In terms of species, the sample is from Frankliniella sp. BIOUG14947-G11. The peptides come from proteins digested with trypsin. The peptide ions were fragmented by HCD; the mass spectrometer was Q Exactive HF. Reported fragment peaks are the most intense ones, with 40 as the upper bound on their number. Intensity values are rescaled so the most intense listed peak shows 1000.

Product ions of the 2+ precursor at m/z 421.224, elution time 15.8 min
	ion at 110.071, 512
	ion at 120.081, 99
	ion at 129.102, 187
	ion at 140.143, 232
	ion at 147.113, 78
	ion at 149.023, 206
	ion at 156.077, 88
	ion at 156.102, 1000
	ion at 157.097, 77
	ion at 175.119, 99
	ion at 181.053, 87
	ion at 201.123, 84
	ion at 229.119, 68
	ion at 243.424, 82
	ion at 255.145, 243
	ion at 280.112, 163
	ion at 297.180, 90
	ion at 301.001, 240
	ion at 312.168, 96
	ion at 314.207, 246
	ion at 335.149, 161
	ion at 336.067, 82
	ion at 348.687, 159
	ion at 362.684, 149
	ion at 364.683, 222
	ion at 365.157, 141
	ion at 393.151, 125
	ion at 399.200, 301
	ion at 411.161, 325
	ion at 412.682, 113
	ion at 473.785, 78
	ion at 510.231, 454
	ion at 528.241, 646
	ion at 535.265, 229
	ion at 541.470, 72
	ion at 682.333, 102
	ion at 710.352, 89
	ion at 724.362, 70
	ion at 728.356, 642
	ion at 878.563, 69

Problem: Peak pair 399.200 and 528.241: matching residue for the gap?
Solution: Between the peaks lies a gap of 129.041, matching glutamate (E), for which the residue mass is 129.043.

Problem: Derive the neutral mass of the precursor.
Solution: Result 840.433 Da; calc: (m/z − 1.00728) × 2.

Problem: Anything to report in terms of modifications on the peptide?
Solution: Yep: lactylation on K2.

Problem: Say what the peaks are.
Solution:
- 255.145: y2 +HV
- 312.168: y3 +G
- 399.200: y4 +S
- 528.241: y5 +E
- 728.356: y6 +K[+72.0211]
- 364.683: y6^2
- 314.207: b2 +LK[+72.0211]
- 724.362: b6
- 362.684: b6^2
- 510.231: y5-18
- 710.352: y6-18
- 297.180: b2-17
- 411.161: int ESGH
- 110.071: imm H

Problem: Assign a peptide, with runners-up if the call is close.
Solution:
#1 LK[+72.0211]ESGHV | good, 90%